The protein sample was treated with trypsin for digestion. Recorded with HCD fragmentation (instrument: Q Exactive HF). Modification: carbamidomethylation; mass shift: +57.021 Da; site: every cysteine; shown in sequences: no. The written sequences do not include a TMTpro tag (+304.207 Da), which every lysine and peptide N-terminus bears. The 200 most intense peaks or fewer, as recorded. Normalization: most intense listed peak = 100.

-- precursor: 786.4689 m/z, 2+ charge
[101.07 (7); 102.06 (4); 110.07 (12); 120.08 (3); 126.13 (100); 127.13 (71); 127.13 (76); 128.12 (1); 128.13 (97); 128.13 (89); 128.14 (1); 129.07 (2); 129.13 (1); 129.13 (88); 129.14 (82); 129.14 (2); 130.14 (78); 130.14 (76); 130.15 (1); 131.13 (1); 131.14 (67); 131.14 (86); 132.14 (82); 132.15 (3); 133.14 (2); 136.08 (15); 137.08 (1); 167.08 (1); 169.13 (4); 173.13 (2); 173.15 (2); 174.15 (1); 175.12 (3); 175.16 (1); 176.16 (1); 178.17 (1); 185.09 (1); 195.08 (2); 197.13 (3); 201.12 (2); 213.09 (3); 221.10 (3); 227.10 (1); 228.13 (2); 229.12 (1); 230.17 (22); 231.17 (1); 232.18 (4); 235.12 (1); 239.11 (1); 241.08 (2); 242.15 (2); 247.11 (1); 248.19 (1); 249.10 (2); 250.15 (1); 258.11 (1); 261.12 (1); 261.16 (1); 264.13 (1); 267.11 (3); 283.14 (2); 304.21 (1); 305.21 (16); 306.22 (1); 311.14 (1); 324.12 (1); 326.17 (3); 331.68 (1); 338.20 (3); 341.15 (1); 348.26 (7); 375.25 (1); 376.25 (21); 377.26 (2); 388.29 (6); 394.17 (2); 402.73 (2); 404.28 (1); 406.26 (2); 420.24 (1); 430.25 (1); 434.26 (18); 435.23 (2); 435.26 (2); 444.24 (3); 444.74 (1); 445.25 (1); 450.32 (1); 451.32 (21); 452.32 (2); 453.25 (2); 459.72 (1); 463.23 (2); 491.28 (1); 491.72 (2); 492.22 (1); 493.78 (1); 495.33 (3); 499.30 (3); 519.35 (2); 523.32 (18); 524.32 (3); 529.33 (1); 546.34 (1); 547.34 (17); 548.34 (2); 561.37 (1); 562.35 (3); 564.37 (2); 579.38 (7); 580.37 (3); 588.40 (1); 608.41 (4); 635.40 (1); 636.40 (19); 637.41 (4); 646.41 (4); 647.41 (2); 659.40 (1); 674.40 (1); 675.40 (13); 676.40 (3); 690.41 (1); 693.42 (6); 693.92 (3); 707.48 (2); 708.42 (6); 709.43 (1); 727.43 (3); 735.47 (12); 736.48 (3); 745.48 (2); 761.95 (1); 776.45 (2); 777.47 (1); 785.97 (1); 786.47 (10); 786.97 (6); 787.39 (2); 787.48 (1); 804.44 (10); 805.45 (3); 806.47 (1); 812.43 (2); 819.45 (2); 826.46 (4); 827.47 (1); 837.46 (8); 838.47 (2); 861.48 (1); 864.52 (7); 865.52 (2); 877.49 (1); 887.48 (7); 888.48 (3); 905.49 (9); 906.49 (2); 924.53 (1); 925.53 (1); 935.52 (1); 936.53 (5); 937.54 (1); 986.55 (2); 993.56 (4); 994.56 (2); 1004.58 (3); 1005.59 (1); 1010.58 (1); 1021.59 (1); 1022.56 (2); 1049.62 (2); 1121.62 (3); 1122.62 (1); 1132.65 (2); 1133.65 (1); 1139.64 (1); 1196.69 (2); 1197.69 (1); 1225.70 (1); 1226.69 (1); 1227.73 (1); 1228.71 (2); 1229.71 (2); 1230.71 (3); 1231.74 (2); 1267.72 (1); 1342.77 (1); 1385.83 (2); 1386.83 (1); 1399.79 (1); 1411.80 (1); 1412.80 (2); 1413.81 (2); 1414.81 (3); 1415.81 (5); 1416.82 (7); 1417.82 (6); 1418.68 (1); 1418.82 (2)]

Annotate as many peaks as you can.
451.32 y_1, 579.38 y_2, 708.42 y_3, 837.46 y_4, 936.53 y_5, 1049.62 y_6, 1196.69 y_7, 376.25 b_1, 523.32 b_2, 636.40 b_3, 735.47 b_4, 864.52 b_5, 993.56 b_6, 1121.62 b_7, 561.37 y_2-H2O, 562.35 y_2-NH3, 690.41 y_3-H2O, 819.45 y_4-H2O, 348.26 a_1, 495.33 a_2, 608.41 a_3, 707.48 a_4, 777.47 parent-H2O 2+, 786.47 parent 2+, 101.07 immonium Q, 102.06 immonium E, 120.08 immonium F, 305.21 cleaved tag, 126.13 reporter ion, 127.13 reporter ion, 127.13 reporter ion, 128.12 reporter ion, 128.13 reporter ion, 128.13 reporter ion, 128.14 reporter ion, 129.13 reporter ion, 129.13 reporter ion, 129.14 reporter ion, 129.14 reporter ion, 130.14 reporter ion, 130.14 reporter ion, 130.15 reporter ion, 131.13 reporter ion, 131.14 reporter ion, 131.14 reporter ion, 132.14 reporter ion, 132.15 reporter ion, 133.14 reporter ion, 306.22 cleaved tag isotope, 377.26 b_1 isotope, 452.32 y_1 isotope, 524.32 b_2 isotope, 637.41 b_3 isotope, 709.43 y_3 isotope, 736.48 b_4 isotope, 786.97 parent 2+ isotope, 787.48 parent 2+ 2nd isotope, 838.47 y_4 isotope, 865.52 b_5 isotope, 937.54 y_5 isotope, 994.56 b_6 isotope, 1122.62 b_7 isotope, 1197.69 y_7 isotope

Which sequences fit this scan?
AFLVEEQK - 0.99

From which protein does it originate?
Large ribosomal subunit protein eL34z (RPL34A, Q42351), residues 94 to 101; it is shared, with other genes numbering 4.

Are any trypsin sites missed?
Missed sites: 0.

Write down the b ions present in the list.
b1, b2, b3, b4, b5, b6 and b7.

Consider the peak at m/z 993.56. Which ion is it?
Peak m/z 993.56 -> b_6: the first 6 residues (AFLVEE), charge 1+.